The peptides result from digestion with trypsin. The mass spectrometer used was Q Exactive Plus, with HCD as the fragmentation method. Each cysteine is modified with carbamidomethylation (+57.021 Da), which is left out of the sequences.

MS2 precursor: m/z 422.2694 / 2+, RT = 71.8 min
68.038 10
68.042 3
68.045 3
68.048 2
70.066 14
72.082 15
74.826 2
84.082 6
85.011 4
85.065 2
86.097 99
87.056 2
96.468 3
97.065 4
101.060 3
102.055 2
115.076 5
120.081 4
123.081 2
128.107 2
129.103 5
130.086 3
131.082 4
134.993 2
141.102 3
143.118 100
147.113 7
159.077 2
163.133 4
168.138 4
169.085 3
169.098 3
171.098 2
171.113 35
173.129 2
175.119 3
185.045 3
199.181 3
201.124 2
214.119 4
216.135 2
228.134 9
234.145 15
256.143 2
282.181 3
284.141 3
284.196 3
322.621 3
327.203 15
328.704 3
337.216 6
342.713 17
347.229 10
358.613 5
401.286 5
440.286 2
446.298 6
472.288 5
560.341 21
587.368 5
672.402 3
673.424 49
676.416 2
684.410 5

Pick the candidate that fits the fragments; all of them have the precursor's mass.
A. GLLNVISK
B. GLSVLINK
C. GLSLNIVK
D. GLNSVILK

Answer A: GLLNVISK. For the b and y ions, the match counts are 9 for A, 4 for B, 4 for C and 4 for D.

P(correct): 99%
Assignments:
147.113: y1
234.145: y2
347.229: y3
446.298: y4
560.341: y5
673.424: y6
337.216: y6++
171.113: b2
284.196: b3
129.103: y1-H2O
130.086: y1-NH3
216.135: y2-H2O
328.704: y6-NH3++
143.118: a2
173.129: int. IS-CO
201.124: int. IS
214.119: int. NV
228.134: int. LN
327.203: int. LNV
440.286: int. LLNV
72.082: immonium V
84.082: immonium K-NH3
86.097: immonium L/I
87.056: immonium N